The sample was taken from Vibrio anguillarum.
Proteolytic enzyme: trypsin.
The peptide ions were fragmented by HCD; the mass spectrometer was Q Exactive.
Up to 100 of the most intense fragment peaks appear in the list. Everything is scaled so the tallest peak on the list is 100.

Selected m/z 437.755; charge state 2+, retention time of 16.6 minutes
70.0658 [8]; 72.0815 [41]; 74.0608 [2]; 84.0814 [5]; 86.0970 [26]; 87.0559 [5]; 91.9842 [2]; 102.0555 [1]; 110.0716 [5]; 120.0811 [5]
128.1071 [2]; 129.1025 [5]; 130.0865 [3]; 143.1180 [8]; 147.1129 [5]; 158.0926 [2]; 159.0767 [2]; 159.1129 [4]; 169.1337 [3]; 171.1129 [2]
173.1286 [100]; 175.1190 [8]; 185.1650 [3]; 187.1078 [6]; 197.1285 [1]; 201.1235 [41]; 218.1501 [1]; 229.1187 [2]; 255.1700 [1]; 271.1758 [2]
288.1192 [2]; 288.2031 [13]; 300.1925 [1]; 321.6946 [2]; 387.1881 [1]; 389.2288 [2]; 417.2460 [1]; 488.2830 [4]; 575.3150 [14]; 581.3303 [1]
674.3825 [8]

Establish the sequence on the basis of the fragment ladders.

At charge 2+, a precursor m/z of 437.755 gives a neutral mass of 873.495 Da.

y series read C-terminus first; origin at water plus a proton (19.018):
y1 175.1190: +156.1012 = R
y2 288.2031: +113.0841 = L/I
y3 417.2460: +129.0429 = E
y4 488.2830: +71.0370 = A
y5 575.3150: +87.0320 = S
y6 674.3825: +99.0675 = V
Going from the last y ion to the whole peptide (MH+): 200.12 = perhaps L/I + S, or T + V (order unknown)

Here is the b series, read from the N-terminus and starting from a proton (1.007):
b2 201.1235: +200.1162 = perhaps L/I + S, or T + V (order unknown)
b3 300.1925: +99.0690 = V

These singly charged ions give only part of the sequence: [gap 200.1162]VSAELR. Mass does not tell L from I, so L stands for either.

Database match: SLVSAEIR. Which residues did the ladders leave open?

SL accounts for the 200.1162 gap (calc. 200.116).
Peptide mass: 873.492 Da (calculated).

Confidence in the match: very strong
Assignments: {"a2": 173.1286, "b2": 201.1235, "imm(V)": 72.0815, "imm(L/I)": 86.0970, "y5": 575.3150, "y2": 288.2031, "y1": 175.1190, "y6": 674.3825, "internal-VS": 187.1078, "y4": 488.2830, "internal-VS-28": 159.1129, "internal-SA": 159.0767, "y2-17": 271.1758, "y1-17": 158.0926, "internal-SAE": 288.1192, "b3": 300.1925, "internal-VSAE": 387.1881, "imm(E)": 102.0555, "y3": 417.2460}